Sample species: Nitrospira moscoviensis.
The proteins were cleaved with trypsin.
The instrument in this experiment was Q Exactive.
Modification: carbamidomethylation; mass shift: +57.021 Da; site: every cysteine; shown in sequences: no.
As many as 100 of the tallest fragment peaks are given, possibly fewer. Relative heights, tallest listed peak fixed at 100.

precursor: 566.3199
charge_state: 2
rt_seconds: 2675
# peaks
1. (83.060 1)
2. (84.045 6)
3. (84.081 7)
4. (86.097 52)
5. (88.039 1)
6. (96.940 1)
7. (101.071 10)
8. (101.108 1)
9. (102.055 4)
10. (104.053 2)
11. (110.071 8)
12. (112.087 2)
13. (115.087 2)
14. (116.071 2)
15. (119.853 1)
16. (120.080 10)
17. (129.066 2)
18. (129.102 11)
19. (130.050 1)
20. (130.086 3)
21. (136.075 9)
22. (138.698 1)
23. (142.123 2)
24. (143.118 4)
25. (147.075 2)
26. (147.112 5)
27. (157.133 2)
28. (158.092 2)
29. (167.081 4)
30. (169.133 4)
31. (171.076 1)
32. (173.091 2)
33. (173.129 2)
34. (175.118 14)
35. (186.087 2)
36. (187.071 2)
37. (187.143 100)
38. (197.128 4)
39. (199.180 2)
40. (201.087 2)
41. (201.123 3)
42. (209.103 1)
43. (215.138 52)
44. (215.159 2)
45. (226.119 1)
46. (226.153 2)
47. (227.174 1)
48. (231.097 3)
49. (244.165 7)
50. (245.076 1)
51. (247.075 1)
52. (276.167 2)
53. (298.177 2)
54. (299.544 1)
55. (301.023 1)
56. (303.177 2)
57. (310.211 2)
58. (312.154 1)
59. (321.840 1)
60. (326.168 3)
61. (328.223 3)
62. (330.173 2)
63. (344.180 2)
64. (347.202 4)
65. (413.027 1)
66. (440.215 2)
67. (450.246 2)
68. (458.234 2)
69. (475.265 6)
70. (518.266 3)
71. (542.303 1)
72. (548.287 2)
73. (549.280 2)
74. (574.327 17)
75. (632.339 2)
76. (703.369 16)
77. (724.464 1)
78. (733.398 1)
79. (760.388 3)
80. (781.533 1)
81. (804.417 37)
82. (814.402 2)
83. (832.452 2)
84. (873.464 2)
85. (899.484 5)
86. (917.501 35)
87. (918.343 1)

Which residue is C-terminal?
R, that is, arginine.

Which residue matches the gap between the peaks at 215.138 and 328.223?
Gap of 113.085 observed, consistent with residue mass 113.084 for leucine or isoleucine (L/I).

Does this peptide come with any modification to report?
No, there is none to report.

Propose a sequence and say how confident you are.
1. TLLTEVQTAR (99%)

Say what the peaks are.
- E-H2O immonium, 84.05
- L/I immonium, 86.10
- Q immonium, 101.07
- E immonium, 102.06
- R-NH3 immonium, 112.09
- y1-NH3, 158.09
- internal TA, 173.09
- y1, 175.12
- a2, 187.14
- b2-H2O, 197.13
- internal LL-CO, 199.18
- b2, 215.14
- internal LL, 227.17
- internal TE, 231.10
- b3-H2O, 310.21
- internal LTE-H2O, 326.17
- b3, 328.22
- y3-NH3, 330.17
- internal LTE, 344.18
- y3, 347.20
- y8-H2O²⁺, 450.25
- y4-NH3, 458.23
- y4, 475.27
- y5, 574.33
- y6, 703.37
- y7, 804.42
- y8-H2O, 899.48
- y8, 917.50

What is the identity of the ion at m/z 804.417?
The ion at m/z 804.417 is y7, corresponding to the last 7 residues (TEVQTAR), charge 1+.

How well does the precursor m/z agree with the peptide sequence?
Theoretical m/z 566.3220; mass error -3.8 ppm.